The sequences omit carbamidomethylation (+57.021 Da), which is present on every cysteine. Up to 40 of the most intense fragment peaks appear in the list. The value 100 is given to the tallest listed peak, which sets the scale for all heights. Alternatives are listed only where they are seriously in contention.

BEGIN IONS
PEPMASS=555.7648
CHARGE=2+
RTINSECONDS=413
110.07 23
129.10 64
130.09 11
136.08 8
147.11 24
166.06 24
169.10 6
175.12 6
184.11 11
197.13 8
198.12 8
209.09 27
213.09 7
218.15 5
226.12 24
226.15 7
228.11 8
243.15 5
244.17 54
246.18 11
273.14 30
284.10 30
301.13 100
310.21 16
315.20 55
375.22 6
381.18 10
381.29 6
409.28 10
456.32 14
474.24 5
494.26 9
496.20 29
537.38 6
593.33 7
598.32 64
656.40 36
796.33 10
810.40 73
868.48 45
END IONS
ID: YHPDPADPAK
Confidence: 99%
Formula: C50H71N13O16
Bond coverage: 6 of 9
Protein match: Lysine--tRNA ligase, cytoplasmic (KRS1, P15180)
Protein positions: 376-385
Organism: Saccharomyces cerevisiae
Stretches of unproven order: P3-D4, P5-D7
Peak labels: 110.07 Imm-H, 129.10 y1-18, 130.09 y1-17, 136.08 Imm-Y, 147.11 y1, 169.10 internal-PA, 213.09 internal-PD, 218.15 y2, 273.14 a2, 301.13 b2, 315.20 y3, 381.18 internal-PDPA, 474.24 y9^2, 496.20 internal-PDPAD, 598.32 y6, 796.33 b7, 810.40 y8

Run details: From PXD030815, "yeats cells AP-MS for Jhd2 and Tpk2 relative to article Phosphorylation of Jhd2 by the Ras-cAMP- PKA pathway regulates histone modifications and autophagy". The biological material was derived from Saccharomyces cerevisiae. Digestion of the proteins employed trypsin. Measured on Q Exactive HF (HCD).